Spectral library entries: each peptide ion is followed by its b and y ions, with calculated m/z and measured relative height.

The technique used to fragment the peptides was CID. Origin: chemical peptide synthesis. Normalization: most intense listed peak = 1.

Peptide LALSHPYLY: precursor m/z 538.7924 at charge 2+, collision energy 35
<pre>
182.081 0.320 "y1"
185.128 0.170 "b2"
295.165 0.190 "y2"
298.213 0.040 "b3"
385.245 0.020 "b4"
391.713 0.060 "b7++"
446.732 0.110 "y7++"
448.255 0.290 "b8++"
458.229 0.010 "y3"
482.250 0.020 "y8++"
522.303 0.200 "b5"
555.281 0.210 "y4"
619.356 0.020 "b6"
692.340 0.040 "y5"
779.372 0.240 "y6"
782.420 0.370 "b7"
892.456 0.670 "y7"
895.504 1.000 "b8"
963.493 0.100 "y8"
</pre>

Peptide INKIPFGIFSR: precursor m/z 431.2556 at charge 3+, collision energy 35
<pre>
205.113 0.070 "y3++"
228.134 0.010 "b2"
262.151 0.250 "y2"
283.687 0.020 "b5++"
290.166 0.070 "y5++"
356.229 0.030 "b3"
357.221 0.080 "b6++"
385.732 0.150 "b7++"
409.219 1.000 "y3"
412.227 0.060 "y7++"
442.274 0.300 "b8++"
469.313 0.070 "b4"
515.808 0.080 "b9++"
522.303 0.060 "y4"
532.816 0.020 "y9++"
559.324 0.010 "b10++"
566.366 0.010 "b5"
579.325 0.210 "y5"
589.838 0.010 "y10++"
713.434 0.110 "b6"
770.456 0.310 "b7"
883.540 0.040 "b8"
</pre>

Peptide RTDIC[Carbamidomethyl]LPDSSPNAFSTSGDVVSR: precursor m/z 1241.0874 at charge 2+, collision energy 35
<pre>
373.183 0.060 "b3"
460.288 0.160 "y4"
486.267 0.020 "b4"
575.315 0.010 "y5"
646.298 0.030 "b5"
714.333 0.020 "b13++"
719.368 0.020 "y7"
759.382 0.070 "b6"
856.435 0.030 "b7"
907.448 0.030 "y9"
953.934 0.020 "b18++"
971.461 1.000 "b8"
1011.447 0.020 "b19++"
1054.516 0.030 "y10"
1055.000 0.020 "y20++"
1058.494 0.020 "b9"
1110.516 0.020 "b21++"
1112.513 0.020 "y21++"
1125.553 0.030 "y11"
1145.526 0.060 "b10"
1163.037 0.010 "y22++"
1336.649 0.060 "y13"
1356.621 0.020 "b12"
1423.681 0.040 "y14"
1427.658 0.020 "b13"
1510.713 0.840 "y15"
1574.727 0.030 "b14"
1722.793 0.070 "y17"
1835.877 0.020 "y18"
1995.908 0.020 "y19"
</pre>

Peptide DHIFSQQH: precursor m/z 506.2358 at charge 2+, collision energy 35
<pre>
156.077 0.200 "y1"
253.093 0.520 "b2"
257.126 0.010 "b4++"
284.135 0.040 "y2"
366.177 0.330 "b3"
380.193 0.030 "y6++"
412.194 0.070 "y3"
428.701 0.060 "b7++"
448.722 0.710 "y7++"
499.226 0.330 "y4"
513.246 0.050 "b4"
600.278 0.050 "b5"
646.294 1.000 "y5"
728.336 0.040 "b6"
759.378 0.920 "y6"
856.395 0.160 "b7"
</pre>

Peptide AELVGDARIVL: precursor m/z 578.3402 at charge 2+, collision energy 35
<pre>
201.087 0.050 "b2"
231.170 0.050 "y2"
314.171 0.160 "b3"
344.254 0.010 "y3"
406.717 0.040 "b8++"
413.239 0.190 "b4"
463.259 0.310 "b9++"
470.261 0.030 "b5"
478.300 0.110 "y9++"
500.355 0.050 "y4"
512.793 1.000 "b10++"
571.393 0.040 "y5"
585.288 0.010 "b6"
656.325 0.020 "b7"
686.420 0.060 "y6"
743.441 0.510 "y7"
812.426 0.070 "b8"
842.509 0.180 "y8"
925.510 0.340 "b9"
955.594 0.060 "y9"
1024.579 0.080 "b10"
</pre>

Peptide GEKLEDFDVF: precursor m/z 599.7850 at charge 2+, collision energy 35
<pre>
187.071 0.030 "b2"
265.155 0.060 "y2"
315.166 0.040 "b3"
380.182 0.060 "y3"
410.198 0.030 "b7++"
428.250 0.040 "b4"
467.711 0.040 "b8++"
506.753 0.020 "y8++"
517.245 0.810 "b9++"
527.250 0.080 "y4"
557.293 0.270 "b5"
571.274 0.290 "y9++"
642.277 0.060 "y5"
672.320 0.100 "b6"
771.320 0.060 "y6"
819.388 0.220 "b7"
884.404 0.050 "y7"
934.415 0.240 "b8"
1012.499 0.050 "y8"
1033.484 1.000 "b9"
</pre>

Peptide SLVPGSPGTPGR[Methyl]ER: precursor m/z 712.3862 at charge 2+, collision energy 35
<pre>
300.192 0.040 "b3"
304.162 0.010 "y2"
393.714 0.020 "y7++"
442.241 0.090 "y8++"
485.757 0.040 "y9++"
514.268 0.030 "y10++"
541.298 0.050 "b6"
562.794 1.000 "y11++"
612.328 0.150 "y12++"
625.330 0.010 "b13++"
628.353 0.070 "y5"
638.351 0.030 "b7"
668.870 0.030 "y13++"
695.372 0.070 "b8"
729.400 0.020 "y6"
786.422 0.010 "y7"
796.420 0.030 "b9"
883.474 0.070 "y8"
1027.528 0.020 "y10"
1124.581 0.150 "y11"
1249.654 0.040 "b13"
</pre>

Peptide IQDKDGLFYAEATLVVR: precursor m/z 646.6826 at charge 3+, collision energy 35
<pre>
242.150 0.115 "b2"
243.674 0.066 "y4++"
274.187 0.197 "y2"
294.197 0.033 "y5++"
329.716 0.033 "y6++"
357.177 0.066 "b3"
373.256 0.771 "y3"
385.706 0.049 "b7++"
394.237 0.016 "y7++"
429.756 0.115 "y8++"
459.240 0.098 "b8++"
485.272 0.115 "b4"
486.340 0.656 "y4"
511.287 0.475 "y9++"
540.772 0.475 "b9++"
576.290 0.820 "b10++"
584.822 0.279 "y10++"
587.388 1.000 "y5"
600.299 0.377 "b5"
640.812 0.098 "b11++"
657.320 0.131 "b6"
658.425 0.738 "y6"
669.874 0.049 "y12++"
676.330 0.705 "b12++"
727.388 0.721 "y13++"
770.404 0.295 "b7"
783.396 0.606 "b14++"
787.467 0.918 "y7"
791.435 0.164 "y14++"
832.930 0.705 "b15++"
848.949 0.508 "y15++"
858.504 0.623 "y8"
882.464 0.492 "b16++"
912.978 0.197 "y16++"
917.473 0.508 "b8"
1021.568 0.148 "y9"
1080.536 0.197 "b9"
1151.573 0.098 "b10"
1168.636 0.016 "y10"
1280.616 0.033 "b11"
1281.720 0.016 "y11"
</pre>

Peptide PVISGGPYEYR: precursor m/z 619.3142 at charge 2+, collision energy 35
<pre>
197.128 0.220 "b2"
310.213 0.150 "b3"
338.182 0.180 "y2"
397.245 0.120 "b4"
454.266 0.050 "b5"
467.225 0.030 "y3"
511.287 0.050 "b6"
521.254 0.080 "y9++"
570.788 0.010 "y10++"
727.341 0.190 "y5"
771.404 0.020 "b8"
784.362 0.270 "y6"
841.384 0.600 "y7"
900.446 0.130 "b9"
928.416 1.000 "y8"
1041.500 0.980 "y9"
1063.510 0.020 "b10"
1140.568 0.050 "y10"
</pre>

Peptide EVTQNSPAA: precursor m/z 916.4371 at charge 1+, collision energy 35
<pre>
258.145 0.016 "y3"
330.166 0.048 "b3"
345.177 0.048 "y4"
458.225 0.048 "b4"
459.220 0.079 "y5"
572.267 0.143 "b5"
587.278 0.127 "y6"
659.299 1.000 "b6"
688.326 0.683 "y7"
756.352 0.016 "b7"
827.389 0.270 "b8"
</pre>

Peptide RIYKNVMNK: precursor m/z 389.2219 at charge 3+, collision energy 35
<pre>
135.600 0.051 "b2++"
147.113 0.179 "y1"
246.136 0.077 "y4++"
261.156 0.231 "y2"
270.192 0.154 "b2"
281.179 0.128 "b4++"
303.157 0.128 "y5++"
338.200 0.231 "b5++"
367.205 0.410 "y6++"
392.196 0.103 "y3"
433.256 0.744 "b3"
448.737 0.051 "y7++"
453.255 0.154 "b7++"
491.265 0.744 "y4"
505.279 0.051 "y8++"
510.276 0.487 "b8++"
561.351 1.000 "b4"
605.308 0.487 "y5"
675.394 0.051 "b5"
</pre>

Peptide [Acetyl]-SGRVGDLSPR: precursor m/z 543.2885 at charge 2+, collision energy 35
<pre>
175.119 0.020 "y1"
272.172 0.040 "y2"
307.648 0.020 "b6++"
343.172 0.040 "b3"
359.204 0.020 "y3"
442.241 0.050 "b4"
472.288 1.000 "y4"
499.262 0.010 "b5"
587.315 0.020 "y5"
614.289 0.990 "b6"
644.336 0.090 "y6"
727.373 0.030 "b7"
743.405 0.090 "y7"
814.405 0.110 "b8"
911.458 0.020 "b9"
</pre>

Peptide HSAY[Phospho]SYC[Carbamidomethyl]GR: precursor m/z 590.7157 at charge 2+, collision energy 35
<pre>
175.119 0.010 "y1"
225.098 0.320 "b2"
232.140 0.070 "y2"
278.121 0.030 "y4++"
296.135 0.030 "b3"
392.171 0.160 "y3"
395.134 0.020 "b6++"
443.152 0.020 "y6++"
478.670 0.030 "y7++"
522.186 0.230 "y8++"
539.165 0.130 "b4"
555.234 0.120 "y4"
626.197 0.020 "b5"
642.266 0.220 "y5"
789.260 0.080 "b6"
885.296 0.420 "y6"
949.291 0.080 "b7"
956.333 1.000 "y7"
1006.312 0.050 "b8"
1043.365 0.890 "y8"
</pre>